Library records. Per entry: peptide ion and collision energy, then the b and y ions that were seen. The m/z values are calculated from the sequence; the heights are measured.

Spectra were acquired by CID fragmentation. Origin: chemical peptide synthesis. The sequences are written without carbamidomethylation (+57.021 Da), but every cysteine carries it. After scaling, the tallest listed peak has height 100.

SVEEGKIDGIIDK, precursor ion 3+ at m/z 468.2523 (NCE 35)
147.113 <1>[y1] 187.108 <12>[b2] 188.116 <1>[y3++] 262.140 <1>[y2] 273.168 <1>[y5++]
316.150 <1>[b3] 330.682 <1>[y6++] 372.200 <1>[b7++] 375.224 <2>[y3] 387.224 <1>[y7++]
429.714 <1>[b8++] 445.193 <2>[b4] 451.271 <2>[y8++] 479.782 <4>[y9++] 488.308 <1>[y4]
502.214 <1>[b5] 514.767 <1>[b10++] 544.303 <7>[y10++] 545.329 <3>[y5] 608.825 <100>[y11++]
628.822 <1>[b12++] 630.309 <1>[b6] 658.359 <1>[y12++] 660.356 <2>[y6] 743.393 <1>[b7]
773.440 <1>[y7] 858.420 <1>[b8] 915.442 <1>[b9] 958.557 <1>[y9] 1028.526 <1>[b10]

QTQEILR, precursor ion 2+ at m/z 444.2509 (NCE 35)
175.119 <26>[y1] 230.114 <3>[b2] 288.203 <100>[y2] 329.698 <9>[y5++] 358.172 <1>[b3]
380.222 <1>[y6++] 401.287 <40>[y3] 487.215 <1>[b4] 530.330 <28>[y4] 600.299 <2>[b5]
658.388 <15>[y5] 713.383 <2>[b6] 759.436 <1>[y6]

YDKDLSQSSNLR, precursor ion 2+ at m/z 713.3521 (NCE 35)
279.098 <1>[b2] 288.203 <4>[y2] 396.204 <1>[y7++] 402.246 <5>[y3] 407.193 <5>[b3]
452.746 <1>[y8++] 489.278 <18>[y4] 510.259 <1>[y9++] 522.219 <23>[b4] 574.307 <77>[y10++]
576.310 <30>[y5] 626.296 <1>[b11++] 631.820 <13>[y11++] 635.304 <29>[b5] 704.369 <100>[y6]
722.336 <3>[b6] 791.401 <83>[y7] 850.394 <12>[b7] 904.485 <47>[y8] 937.426 <4>[b8]
1019.512 <67>[y9] 1024.458 <2>[b9] 1138.501 <3>[b10] 1147.607 <4>[y10] 1251.585 <7>[b11]
1262.634 <1>[y11]

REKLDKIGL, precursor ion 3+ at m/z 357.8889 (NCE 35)
132.102 <11>[y1] 189.123 <14>[y2] 264.169 <55>[b4++] 273.168 <6>[y5++] 286.151 <20>[b2]
302.207 <7>[y3] 321.682 <18>[b5++] 329.710 <49>[y6++] 385.730 <35>[b6++] 393.758 <6>[y7++]
414.246 <94>[b3] 430.302 <32>[y4] 442.272 <44>[b7++] 458.279 <3>[y8++] 470.782 <57>[b8++]
527.330 <6>[b4] 545.329 <100>[y5] 642.357 <6>[b5] 658.413 <10>[y6] 770.452 <2>[b6]
786.508 <1>[y7]

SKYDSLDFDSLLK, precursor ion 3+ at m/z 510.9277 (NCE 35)
147.113 <3>[y1] 187.144 <1>[y3++] 190.102 <1>[b3++] 216.134 <17>[b2] 230.660 <1>[y4++]
247.616 <1>[b4++] 260.197 <7>[y2] 288.174 <2>[y5++] 291.132 <6>[b5++] 347.674 <51>[b6++]
361.708 <50>[y6++] 373.281 <5>[y3] 379.198 <2>[b3] 405.187 <77>[b7++] 419.221 <85>[y7++]
460.313 <22>[y4] 475.763 <21>[y8++] 478.722 <35>[b8++] 494.225 <24>[b4] 519.279 <1>[y9++]
536.235 <10>[b9++] 575.340 <52>[y5] 581.257 <28>[b5] 658.324 <18>[y11++] 692.835 <28>[b12++]
694.341 <51>[b6] 722.372 <72>[y12++] 722.408 <72>[y6] 809.368 <25>[b7] 837.435 <100>[y7]
950.519 <1>[y8] 956.436 <1>[b8] 1037.551 <1>[y9] 1071.463 <1>[b9] 1152.578 <1>[y10]
1158.495 <1>[b10] 1271.579 <1>[b11]

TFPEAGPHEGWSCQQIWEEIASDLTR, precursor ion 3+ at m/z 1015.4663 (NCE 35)
296.158 <1>[y5++] 331.677 <1>[y6++] 346.176 <1>[b3] 389.251 <12>[y3] 419.198 <1>[b8++]
475.219 <2>[b4] 483.719 <1>[b9++] 504.278 <14>[y4] 512.230 <1>[b10++] 517.262 <2>[y9++]
546.256 <3>[b5] 591.310 <46>[y5] 603.277 <2>[b6] 605.270 <3>[b11++] 610.301 <2>[y10++]
648.786 <1>[b12++] 662.347 <60>[y6] 666.843 <2>[y11++] 700.330 <1>[b7] 728.801 <3>[b13++]
730.873 <1>[y12++] 775.431 <29>[y7] 792.830 <4>[b14++] 837.389 <5>[b8] 856.860 <27>[b15++]
874.917 <4>[y14++] 904.473 <73>[y8] 913.402 <54>[b16++] 918.433 <7>[y15++] 966.432 <8>[b9]
1006.441 <18>[b17++] 1023.453 <2>[b10] 1033.516 <33>[y9] 1039.984 <3>[y17++] 1070.963 <26>[b18++]
1104.505 <7>[y18++] 1135.484 <22>[b19++] 1192.026 <9>[b20++] 1209.532 <9>[b11] 1219.595 <100>[y10]
1221.561 <30>[y20++] 1227.545 <26>[b21++] 1250.072 <8>[y21++] 1271.061 <5>[b22++] 1296.564 <4>[b12]
1332.679 <19>[y11] 1385.116 <3>[b24++] 1398.638 <96>[y24++] 1435.640 <9>[b25++] 1456.595 <3>[b13]
1460.738 <6>[y12] 1584.654 <2>[b14] 1588.797 <1>[y13] 1712.712 <1>[b15] 1748.827 <1>[y14]
1825.796 <1>[b16] 1835.859 <1>[y15]

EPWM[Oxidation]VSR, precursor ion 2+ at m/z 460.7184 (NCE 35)
175.119 <22>[y1] 227.103 <1>[b2] 254.631 <1>[y4++] 262.151 <92>[y2] 347.671 <100>[y5++]
361.219 <54>[y3] 396.197 <4>[y6++] 413.182 <1>[b3] 508.255 <16>[y4] 560.217 <1>[b4]
659.286 <1>[b5] 694.334 <13>[y5] 746.318 <1>[b6] 791.387 <1>[y6]

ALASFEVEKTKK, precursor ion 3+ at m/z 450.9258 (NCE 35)
138.108 <1>[y2++] 185.128 <66>[b2] 188.631 <1>[y3++] 252.679 <1>[y4++] 256.166 <9>[b3]
275.208 <1>[y2] 317.200 <1>[y5++] 343.198 <2>[b4] 376.255 <1>[y3] 431.256 <3>[y7++]
488.261 <1>[b9++] 490.266 <1>[b5] 548.306 <53>[y9++] 583.824 <100>[y10++] 602.832 <1>[b11++]
619.309 <1>[b6] 633.393 <1>[y5] 640.366 <29>[y11++] 718.377 <1>[b7] 732.461 <1>[y6]
847.420 <1>[b8] 861.504 <1>[y7] 975.515 <1>[b9] 1008.572 <1>[y8] 1076.562 <1>[b10]
1095.604 <1>[y9]